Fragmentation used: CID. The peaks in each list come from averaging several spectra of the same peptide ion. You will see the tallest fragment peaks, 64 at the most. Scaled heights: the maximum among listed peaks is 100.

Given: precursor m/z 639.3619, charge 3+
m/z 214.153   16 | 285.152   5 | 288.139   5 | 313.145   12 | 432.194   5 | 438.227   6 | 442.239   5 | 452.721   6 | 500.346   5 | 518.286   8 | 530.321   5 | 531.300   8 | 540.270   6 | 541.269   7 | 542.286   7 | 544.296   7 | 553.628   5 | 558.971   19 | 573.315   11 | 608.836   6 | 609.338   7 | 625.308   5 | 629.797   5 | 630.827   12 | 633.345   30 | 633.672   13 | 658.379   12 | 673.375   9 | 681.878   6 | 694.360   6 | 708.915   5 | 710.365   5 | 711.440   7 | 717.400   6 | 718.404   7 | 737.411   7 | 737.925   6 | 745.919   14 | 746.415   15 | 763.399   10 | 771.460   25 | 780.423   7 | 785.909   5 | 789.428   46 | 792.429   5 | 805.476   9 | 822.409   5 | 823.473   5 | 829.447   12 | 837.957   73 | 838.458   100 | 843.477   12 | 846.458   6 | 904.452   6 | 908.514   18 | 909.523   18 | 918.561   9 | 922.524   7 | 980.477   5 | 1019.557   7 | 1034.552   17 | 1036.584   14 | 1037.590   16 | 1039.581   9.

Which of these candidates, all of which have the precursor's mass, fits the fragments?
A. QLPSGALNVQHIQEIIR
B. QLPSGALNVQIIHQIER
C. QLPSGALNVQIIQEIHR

Candidate A, QLPSGALNVQHIQEIIR. Compare the matched b and y ions: 10 for A, 7 for B and 7 for C.

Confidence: confident
Peaks accounted for: a2 (214.153); internal PSGA (313.145); y4 (530.321); internal PSGALN (540.270); y15+++ (558.971); parent-H2O+++ (633.345); parent-NH3+++ (633.672); y5 (658.379); y11-NH3++ (673.375); y11++ (681.878); y12++ (717.400); y13-NH3++ (737.411); y13-NH3++ iso1 (737.925); y13++ (745.919); y13++ iso1 (746.415); b8-H2O (763.399); y6 (771.460); y14-H2O++ (780.423); y14++ (789.428); y15-NH3++ (829.447); y15++ (837.957); y15++ iso1 (838.458); y7 (908.514); y7 iso1 (909.523); y8-NH3 (1019.557); y8 (1036.584); y8 iso1 (1037.590)